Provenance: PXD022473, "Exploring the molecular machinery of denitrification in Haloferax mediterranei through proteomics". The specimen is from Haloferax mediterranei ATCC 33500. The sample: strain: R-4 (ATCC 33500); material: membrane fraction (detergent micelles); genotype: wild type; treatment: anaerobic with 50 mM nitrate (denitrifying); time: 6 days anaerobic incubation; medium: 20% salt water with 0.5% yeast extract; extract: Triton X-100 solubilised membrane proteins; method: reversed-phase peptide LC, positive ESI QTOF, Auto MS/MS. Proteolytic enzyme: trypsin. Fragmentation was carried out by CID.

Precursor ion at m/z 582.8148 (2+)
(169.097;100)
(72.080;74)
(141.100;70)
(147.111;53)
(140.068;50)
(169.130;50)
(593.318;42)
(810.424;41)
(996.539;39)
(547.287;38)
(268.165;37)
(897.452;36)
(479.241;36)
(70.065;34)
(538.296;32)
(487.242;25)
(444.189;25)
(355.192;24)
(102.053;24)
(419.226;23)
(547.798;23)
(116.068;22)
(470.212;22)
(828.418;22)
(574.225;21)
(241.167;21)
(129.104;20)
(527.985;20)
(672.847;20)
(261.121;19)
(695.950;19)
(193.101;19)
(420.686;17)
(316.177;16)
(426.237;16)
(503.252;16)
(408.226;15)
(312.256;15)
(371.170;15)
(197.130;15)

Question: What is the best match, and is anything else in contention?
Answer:
- APVSAFLSSASK (99%)

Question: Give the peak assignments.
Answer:
* 169.097 = b2
* 72.080 = Imm-V
* 141.100 = a2
* 147.111 = y1
* 810.424 = y8
* 996.539 = y10
* 547.287 = y11(2+)
* 268.165 = b3
* 897.452 = y9
* 479.241 = y5
* 70.065 = Imm-P
* 538.296 = y11-H2O(2+)
* 355.192 = b4
* 419.226 = int(SAFL)
* 426.237 = b5
* 408.226 = b5-H2O